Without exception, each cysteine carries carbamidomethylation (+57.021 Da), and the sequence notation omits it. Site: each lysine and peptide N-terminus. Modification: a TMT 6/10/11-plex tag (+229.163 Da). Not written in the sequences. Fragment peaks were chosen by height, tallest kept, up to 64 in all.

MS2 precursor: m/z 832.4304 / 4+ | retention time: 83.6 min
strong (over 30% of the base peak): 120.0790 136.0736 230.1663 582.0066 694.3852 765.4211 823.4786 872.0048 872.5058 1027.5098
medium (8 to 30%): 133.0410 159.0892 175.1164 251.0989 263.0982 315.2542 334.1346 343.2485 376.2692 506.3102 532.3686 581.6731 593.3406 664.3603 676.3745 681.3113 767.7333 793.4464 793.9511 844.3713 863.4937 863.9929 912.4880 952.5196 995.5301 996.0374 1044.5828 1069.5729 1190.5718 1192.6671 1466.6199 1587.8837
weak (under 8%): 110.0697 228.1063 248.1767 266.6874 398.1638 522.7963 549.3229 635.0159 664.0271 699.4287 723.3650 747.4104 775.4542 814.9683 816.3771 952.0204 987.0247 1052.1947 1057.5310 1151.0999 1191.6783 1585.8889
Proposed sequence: IYSTAFDYFSCPPKFPTQGEKR (99%)
Share of listed intensity explained: 79%
Bonds covered: 15 of 21
From protein: Phosphatidylinositol 4-kinase alpha (Pi4ka, E9Q3L2)
Order not fixed by the main ion series: P13-F15, P16-E20
Ions assigned:
b7: 1027.5098
imm Y: 136.0736
imm F: 120.0790
y11^2 isotope: 872.5058
b5: 765.4211
y11^2: 872.0048
intact tag: 230.1663
b4: 694.3852
y11^3 isotope: 582.0066
y10^2: 823.4786
b1: 343.2485
y7: 1044.5828
y11^3: 581.6731
b8: 1190.5718
y11-NH3^2 isotope: 863.9929
b2: 506.3102
y1: 175.1164
b3: 593.3406
int. FD: 263.0982
b6: 912.4880
b4-H2O: 676.3745
imm C(cam): 133.0410
y2: 532.3686
y11-NH3^2: 863.4937
a1: 315.2542
y13^3 isotope: 664.3603
int. AFD: 334.1346
y13^2: 995.5301
int. YS: 251.0989
y2^2: 266.6874
b5-H2O: 747.4104
y7^2: 522.7963
int. YFS: 398.1638
y12^3: 635.0159
y13^3: 664.0271
y12^2: 952.0204
y10^3: 549.3229
int. PPKF: 699.4287
y13-NH3^2: 987.0247
y10-NH3^2: 814.9683

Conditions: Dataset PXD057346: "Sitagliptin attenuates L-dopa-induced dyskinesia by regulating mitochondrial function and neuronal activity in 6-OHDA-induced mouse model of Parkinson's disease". Sample from Mus musculus. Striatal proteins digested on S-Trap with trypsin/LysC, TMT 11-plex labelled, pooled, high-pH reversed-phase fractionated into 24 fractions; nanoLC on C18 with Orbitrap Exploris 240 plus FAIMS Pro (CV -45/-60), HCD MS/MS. Sample details: run type: fraction series; material: striatum; mixed conditions: vehicle + L-dopa and sitagliptin + L-dopa; fraction: fraction 05. Cleaved with trypsin. Mass spectrometer: Orbitrap Exploris 240. Fragmentation method: HCD.